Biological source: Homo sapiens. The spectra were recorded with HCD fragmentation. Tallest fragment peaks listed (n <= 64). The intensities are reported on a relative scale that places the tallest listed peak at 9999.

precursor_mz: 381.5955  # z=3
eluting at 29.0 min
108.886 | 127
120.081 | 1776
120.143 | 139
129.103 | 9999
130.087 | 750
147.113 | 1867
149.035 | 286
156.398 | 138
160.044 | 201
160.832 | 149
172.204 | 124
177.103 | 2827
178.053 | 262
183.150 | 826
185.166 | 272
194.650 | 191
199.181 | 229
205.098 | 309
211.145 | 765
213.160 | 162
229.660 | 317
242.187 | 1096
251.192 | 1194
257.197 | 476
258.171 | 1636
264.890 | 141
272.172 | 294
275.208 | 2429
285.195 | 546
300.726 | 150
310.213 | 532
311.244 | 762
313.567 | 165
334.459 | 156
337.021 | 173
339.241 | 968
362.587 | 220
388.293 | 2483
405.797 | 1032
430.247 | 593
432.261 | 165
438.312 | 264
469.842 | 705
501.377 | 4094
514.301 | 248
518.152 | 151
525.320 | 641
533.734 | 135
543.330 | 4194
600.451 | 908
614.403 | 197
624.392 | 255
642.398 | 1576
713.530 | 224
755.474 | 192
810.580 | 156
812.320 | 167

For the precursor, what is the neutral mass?
1141.765 Da, calculated as (m/z − 1.00728) × 3.

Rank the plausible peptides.
GFKPLVLLKK [99%]

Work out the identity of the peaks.
147.11,y(1)
275.21,y(2)
388.29,y(3)
194.65,y(3)^2
501.38,y(4)
251.19,y(4)^2
600.45,y(5)
300.73,y(5)^2
713.53,y(6)
810.58,y(7)
405.80,y(7)^2
469.84,y(8)^2
313.57,y(8)^3
362.59,y(9)^3
205.10,b(2)
430.25,b(4)
543.33,b(5)
272.17,b(5)^2
642.40,b(6)
755.47,b(7)
129.10,y(1)-H2O
130.09,y(1)-NH3
257.20,y(2)-H2O
525.32,b(5)-H2O
624.39,b(6)-H2O
177.10,a(2)
614.40,a(6)
183.15,int. PL-CO
185.17,int. LV-CO
211.15,int. PL
213.16,int. LV
242.19,int. LK
310.21,int. PLV
339.24,int. KPL
438.31,int. KPLV
120.08,Imm-F